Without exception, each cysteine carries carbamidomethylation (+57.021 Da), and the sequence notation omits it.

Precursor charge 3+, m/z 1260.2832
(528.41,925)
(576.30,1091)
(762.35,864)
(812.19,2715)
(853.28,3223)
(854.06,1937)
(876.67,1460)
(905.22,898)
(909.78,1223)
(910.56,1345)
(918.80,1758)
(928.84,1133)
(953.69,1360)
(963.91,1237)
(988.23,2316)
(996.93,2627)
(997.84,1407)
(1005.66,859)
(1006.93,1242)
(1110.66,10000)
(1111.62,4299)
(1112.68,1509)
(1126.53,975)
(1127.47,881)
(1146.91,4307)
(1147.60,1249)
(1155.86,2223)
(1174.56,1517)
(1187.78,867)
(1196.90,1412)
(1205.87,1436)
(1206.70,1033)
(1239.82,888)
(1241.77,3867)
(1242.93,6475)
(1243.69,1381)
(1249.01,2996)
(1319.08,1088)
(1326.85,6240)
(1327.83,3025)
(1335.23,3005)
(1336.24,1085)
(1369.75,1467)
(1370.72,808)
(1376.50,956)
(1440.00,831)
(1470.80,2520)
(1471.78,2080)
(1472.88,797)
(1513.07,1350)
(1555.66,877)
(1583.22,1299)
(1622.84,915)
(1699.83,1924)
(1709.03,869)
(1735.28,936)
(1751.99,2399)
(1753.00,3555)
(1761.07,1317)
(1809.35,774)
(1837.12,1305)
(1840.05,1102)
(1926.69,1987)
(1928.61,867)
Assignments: 528.41 y4, 1110.66 y11, 1241.77 y12, 1369.75 y13, 1470.80 y14, 1751.99 y17, 876.67 y17²⁺, 963.91 y19²⁺, 1319.08 y25²⁺, 1376.50 y26²⁺, 1205.87 b22²⁺, 1335.23 b24²⁺, 1555.66 b29²⁺, 576.30 b5-NH3, 1126.53 b10-NH3, 1622.84 b14-NH3, 1005.66 b18-H2O²⁺, 1196.90 b22-H2O²⁺, 1111.62 y11 isotope, 1127.47 b10-NH3 isotope, 1370.72 y13 isotope, 1471.78 y14 isotope
Shortlist: {"QMPVHYGSQDLHFVTISSPLATQMPQASGAAYAFK": "very likely"}
Formula: C170H256N44O50S2 | Theoretical neutral mass: 3777.8283 Da | Precursor mass error: -0.1 ppm | Intensity explained: 36% | Cleavages seen: 10 of 34 | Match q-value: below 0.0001 | Precursor neutral mass: 3777.828 Da | Order not fixed by the main ion series: Q1-Q9, L11-I16, P19-A21, P25-G29, Y32-K35

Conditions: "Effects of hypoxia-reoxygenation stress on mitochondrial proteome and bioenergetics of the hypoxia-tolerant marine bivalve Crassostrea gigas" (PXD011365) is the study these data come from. Sample from Magallana gigas. The sample: material: gill mitochondria; extract: phosphoprotein-enriched mitochondrial proteins. Digest: trypsin. Low-resolution MS/MS; allow 0.5 m/z on fragment masses.